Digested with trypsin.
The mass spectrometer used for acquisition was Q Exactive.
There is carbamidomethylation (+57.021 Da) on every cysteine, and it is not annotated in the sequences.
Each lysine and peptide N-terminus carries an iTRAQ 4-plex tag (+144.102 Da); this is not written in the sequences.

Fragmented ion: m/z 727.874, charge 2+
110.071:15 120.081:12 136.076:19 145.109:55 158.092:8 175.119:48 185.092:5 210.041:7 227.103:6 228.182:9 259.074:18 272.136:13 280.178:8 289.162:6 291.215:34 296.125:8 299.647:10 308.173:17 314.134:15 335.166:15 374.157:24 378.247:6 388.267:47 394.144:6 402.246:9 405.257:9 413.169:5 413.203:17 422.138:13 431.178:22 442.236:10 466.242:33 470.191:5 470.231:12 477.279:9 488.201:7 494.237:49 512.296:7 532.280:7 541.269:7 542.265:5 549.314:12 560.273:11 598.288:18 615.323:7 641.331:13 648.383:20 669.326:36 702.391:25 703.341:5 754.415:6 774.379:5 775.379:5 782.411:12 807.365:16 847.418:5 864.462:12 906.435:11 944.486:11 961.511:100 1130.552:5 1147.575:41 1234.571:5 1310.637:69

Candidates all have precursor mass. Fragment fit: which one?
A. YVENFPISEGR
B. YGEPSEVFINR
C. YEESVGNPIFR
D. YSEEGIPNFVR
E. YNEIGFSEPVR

Pick B, YGEPSEVFINR. Totals of matched b and y ions: 3 for A, 12 for B, 3 for C, 3 for D and 3 for E.

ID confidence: high, 99%
Fragment matches: 120.08 (F immonium); 136.08 (Y immonium); 145.11 (intact tag); 158.09 (y1-NH3); 175.12 (y1); 185.09 (internal PS); 227.10 (internal EP); 272.14 (y2-NH3); 280.18 (a1); 289.16 (y2); 296.13 (internal EPS-H2O); 308.17 (b1); 314.13 (internal EPS); 402.25 (y3); 413.20 (internal PSEV); 466.24 (a3); 494.24 (b3); 549.31 (y4); 560.27 (internal PSEVF); 648.38 (y5); 807.37 (b6); 864.46 (y7); 906.44 (b7); 944.49 (y8-NH3); 961.51 (y8); 1130.55 (y10-NH3); 1147.58 (y10)